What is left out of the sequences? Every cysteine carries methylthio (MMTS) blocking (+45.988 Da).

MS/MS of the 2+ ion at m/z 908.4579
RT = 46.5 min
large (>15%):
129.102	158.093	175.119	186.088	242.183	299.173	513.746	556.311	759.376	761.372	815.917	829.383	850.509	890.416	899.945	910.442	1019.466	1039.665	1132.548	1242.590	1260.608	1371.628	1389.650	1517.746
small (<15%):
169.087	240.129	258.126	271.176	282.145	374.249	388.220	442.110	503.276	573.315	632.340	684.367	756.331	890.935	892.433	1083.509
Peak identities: a2 (158.093), y1 (175.119), b2 (186.088), a3 (271.176), b3-NH3 (282.145), b3 (299.173), y3 (374.249), b5 (556.311), y5 (632.340), b6 (684.367), y12²⁺ (759.376), y6 (761.372), y13²⁺ (815.917), y7 (890.416), precursor-NH3²⁺ (899.945), y8 (1019.466), y9 (1132.548), y10-H2O (1242.590), y10 (1260.608), y11-H2O (1371.628), y11 (1389.650), y12 (1517.746)
ID: NALKEQLEEEEEAKR 99%
Mods: none | Molecular formula: C75H126N22O30 | Calculated monoisotopic mass: 1814.9010 Da | Matched intensity: 66% | Source protein: Myosin-9 (MYH9, P14105) | Organism: Gallus gallus | Precursor neutral mass: 1814.901 Da

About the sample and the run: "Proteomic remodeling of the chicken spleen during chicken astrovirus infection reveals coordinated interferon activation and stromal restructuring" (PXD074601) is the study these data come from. The sample derives from Gallus gallus. Recorded for this sample: strain: specific-pathogen-free White Leghorn; material: spleen; time: 4 days post-infection. Protein digestion was performed with trypsin. Spectra were acquired on Q Exactive.